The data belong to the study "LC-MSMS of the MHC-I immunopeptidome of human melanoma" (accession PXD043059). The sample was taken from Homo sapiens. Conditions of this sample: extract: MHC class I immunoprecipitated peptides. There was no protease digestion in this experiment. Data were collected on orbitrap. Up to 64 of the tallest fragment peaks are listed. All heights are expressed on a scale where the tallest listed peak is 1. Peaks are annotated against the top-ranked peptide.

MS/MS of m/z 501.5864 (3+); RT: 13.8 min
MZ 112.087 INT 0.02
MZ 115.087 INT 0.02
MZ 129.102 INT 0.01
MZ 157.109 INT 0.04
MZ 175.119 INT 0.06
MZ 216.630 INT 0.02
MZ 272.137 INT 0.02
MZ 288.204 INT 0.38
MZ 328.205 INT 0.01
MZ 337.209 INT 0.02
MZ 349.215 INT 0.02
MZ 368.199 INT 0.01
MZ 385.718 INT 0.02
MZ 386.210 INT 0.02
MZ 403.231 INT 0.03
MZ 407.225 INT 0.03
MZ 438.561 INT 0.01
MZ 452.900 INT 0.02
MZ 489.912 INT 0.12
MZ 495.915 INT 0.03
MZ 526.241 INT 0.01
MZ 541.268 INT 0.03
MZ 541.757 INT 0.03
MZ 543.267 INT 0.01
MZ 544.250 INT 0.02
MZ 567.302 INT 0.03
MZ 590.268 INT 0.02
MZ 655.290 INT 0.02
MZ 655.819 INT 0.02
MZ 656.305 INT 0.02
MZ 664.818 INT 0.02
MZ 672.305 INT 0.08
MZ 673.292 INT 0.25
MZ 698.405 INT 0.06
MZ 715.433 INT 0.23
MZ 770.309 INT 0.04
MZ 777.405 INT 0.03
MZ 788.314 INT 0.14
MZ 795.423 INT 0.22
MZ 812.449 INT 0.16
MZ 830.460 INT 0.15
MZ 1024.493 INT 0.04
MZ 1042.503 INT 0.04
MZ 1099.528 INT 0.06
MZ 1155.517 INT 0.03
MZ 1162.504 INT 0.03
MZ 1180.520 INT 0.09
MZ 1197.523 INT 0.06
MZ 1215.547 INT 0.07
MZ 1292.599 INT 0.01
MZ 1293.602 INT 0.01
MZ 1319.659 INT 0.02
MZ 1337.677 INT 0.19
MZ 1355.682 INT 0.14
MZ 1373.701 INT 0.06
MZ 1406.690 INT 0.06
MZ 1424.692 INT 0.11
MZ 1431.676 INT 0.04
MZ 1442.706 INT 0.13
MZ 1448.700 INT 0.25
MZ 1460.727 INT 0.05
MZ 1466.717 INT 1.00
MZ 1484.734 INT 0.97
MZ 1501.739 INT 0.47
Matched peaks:
y1 +R: 175.119
y2 +I: 288.204
y3 +D: 403.231
y5 +RR: 715.433
y6 +D: 830.460
y12: 1373.701
b7: 673.292
b8 +D: 788.314
b11 +RRD: 1215.547
b12²⁺ +I: 664.818
y1-H2O: 157.109
y5-NH3: 698.405
y5-H2O²⁺: 349.215
y6-H2O: 812.449
y6-NH3²⁺: 407.225
y9-NH3: 1042.503
y10-NH3: 1099.528
y12-H2O: 1355.682
b8-H2O: 770.309
b10-H2O²⁺: 541.757
b12-H2O²⁺: 655.819
b12-NH3²⁺: 656.305
prec-NH3³⁺: 495.915
int(DDRR): 543.267
Imm-R-NH3: 112.087
What it could be:
  ETRGGGDDRRDIR (very strong, 99%)
Molecular formula: C57H99N25O23; Calculated monoisotopic mass: 1501.7346 Da; Protein's organism: Homo sapiens; Measured neutral mass: 1501.737 Da